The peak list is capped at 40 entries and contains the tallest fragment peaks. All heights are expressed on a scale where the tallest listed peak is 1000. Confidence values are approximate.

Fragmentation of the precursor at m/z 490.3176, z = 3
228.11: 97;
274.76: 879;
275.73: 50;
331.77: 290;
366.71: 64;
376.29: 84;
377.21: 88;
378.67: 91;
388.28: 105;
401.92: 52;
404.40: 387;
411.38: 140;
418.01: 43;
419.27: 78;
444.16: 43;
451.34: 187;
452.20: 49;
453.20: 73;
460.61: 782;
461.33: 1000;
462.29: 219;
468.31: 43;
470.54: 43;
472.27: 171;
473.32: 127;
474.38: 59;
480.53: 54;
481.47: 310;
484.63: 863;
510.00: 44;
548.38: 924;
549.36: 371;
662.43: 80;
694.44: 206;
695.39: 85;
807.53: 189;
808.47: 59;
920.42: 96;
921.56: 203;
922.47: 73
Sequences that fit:
1. LK[+304.2071]FIDPK[+304.2071] (0.85)
2. [+304.2071]-YLLLNPK[+304.2071] (0.05)
PTMs: a TMTpro tag on K2 and a TMTpro tag on K7
Formula: C58[13C]14H119N11[15N]4O16
Error: -0.0 ppm
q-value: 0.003
Observed mass: 1467.931 Da
Peaks accounted for (best match): 451.34: y1, 548.38: y2, 274.76: y2^2, 921.56: b5, 461.33: b5^2, 510.00: b6^2, 484.63: precursor-18^3, 452.20: y1+i, 549.36: y2+i, 922.47: b5+i

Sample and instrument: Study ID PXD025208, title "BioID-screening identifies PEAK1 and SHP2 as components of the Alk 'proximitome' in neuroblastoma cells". The biological material was derived from Homo sapiens. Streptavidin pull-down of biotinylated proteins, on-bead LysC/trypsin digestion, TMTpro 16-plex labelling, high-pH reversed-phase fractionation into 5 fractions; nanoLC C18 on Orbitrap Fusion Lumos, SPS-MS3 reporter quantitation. Recorded for this sample: strain: neuroblastoma cell line expressing inducible ALK-BirA*; material: cells; extract: streptavidin pull-down of biotinylated proteins. Proteins were proteolysed with trypsin. MS2 spectra: CID, acquired on Orbitrap Fusion Lumos. Fragment masses are of low resolution, good to about 0.5 m/z.